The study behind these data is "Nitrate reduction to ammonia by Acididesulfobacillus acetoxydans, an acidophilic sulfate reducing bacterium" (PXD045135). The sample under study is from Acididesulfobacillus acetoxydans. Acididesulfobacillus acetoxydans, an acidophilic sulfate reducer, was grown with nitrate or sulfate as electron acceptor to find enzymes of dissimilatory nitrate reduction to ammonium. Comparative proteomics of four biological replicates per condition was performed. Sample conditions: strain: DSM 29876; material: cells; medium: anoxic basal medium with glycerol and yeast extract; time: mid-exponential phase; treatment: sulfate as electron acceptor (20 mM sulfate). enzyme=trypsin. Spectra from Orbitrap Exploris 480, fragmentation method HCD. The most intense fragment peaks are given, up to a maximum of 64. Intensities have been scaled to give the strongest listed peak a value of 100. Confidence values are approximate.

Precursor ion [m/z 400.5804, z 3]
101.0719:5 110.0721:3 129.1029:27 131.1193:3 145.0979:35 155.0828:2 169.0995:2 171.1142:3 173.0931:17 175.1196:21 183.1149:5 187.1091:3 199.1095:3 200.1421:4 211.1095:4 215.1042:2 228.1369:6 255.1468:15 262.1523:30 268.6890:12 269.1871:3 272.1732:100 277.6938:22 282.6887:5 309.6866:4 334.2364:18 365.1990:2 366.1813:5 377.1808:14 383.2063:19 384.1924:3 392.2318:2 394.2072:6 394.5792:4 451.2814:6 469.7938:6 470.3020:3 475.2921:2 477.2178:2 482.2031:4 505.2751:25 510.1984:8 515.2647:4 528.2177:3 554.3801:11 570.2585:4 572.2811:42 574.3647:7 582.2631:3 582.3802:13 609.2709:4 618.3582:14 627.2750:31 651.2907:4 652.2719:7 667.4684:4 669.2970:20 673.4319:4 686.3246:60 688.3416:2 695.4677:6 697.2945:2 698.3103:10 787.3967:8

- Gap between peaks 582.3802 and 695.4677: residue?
  That is a gap of 113.0875, so it matches leucine or isoleucine (L/I) (residue mass 113.0841).

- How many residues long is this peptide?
  Residue count: 10.

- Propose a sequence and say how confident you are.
  * RKPSIIKDSR - confident

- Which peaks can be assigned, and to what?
  m/z 175.1196: y_1+
m/z 262.1523: y_2+
m/z 377.1808: y_3+
m/z 505.2751: y_4+
m/z 618.3582: y_5+
m/z 309.6866: y_5++
m/z 582.3802: b_5+
m/z 695.4677: b_6+
m/z 469.7938: b_8++
m/z 183.1149: b_3-NH3++
m/z 451.2814: b_4-H2O+
m/z 282.6887: b_5-H2O++
m/z 554.3801: a_5+
m/z 667.4684: a_6+
m/z 394.5792: precursor-H2O+++
m/z 470.3020: IIKD internal
Apparently also in the isolation window: TAGGEEHV, 2+, precursor 400.18. Ions: b_2+ 173.0931, y_2+ 255.1468, y_3+ 384.1924, y_5+ 570.2585, y_6+ 627.2750, y_7+ 698.3103